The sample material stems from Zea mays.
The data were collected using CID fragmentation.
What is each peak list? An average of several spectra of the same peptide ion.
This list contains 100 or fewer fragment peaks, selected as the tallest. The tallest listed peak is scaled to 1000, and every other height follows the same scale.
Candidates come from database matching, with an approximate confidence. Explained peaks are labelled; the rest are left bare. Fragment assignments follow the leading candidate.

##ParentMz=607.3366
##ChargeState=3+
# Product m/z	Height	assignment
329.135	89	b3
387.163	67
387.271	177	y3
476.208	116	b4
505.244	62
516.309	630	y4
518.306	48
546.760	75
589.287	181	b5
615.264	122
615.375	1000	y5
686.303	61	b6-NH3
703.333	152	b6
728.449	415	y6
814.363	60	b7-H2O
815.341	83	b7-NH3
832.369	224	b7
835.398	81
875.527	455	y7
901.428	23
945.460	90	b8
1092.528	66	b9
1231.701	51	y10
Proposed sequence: AEQFLNELFLVEVLR
Estimated confidence: 0.99
Chemical formula: C85H134N20O24; Monoisotopic mass: 1818.9880 Da; Bonds covered: 10 of 14; Residues whose order the peaks leave open: A1-Q3, V13-R15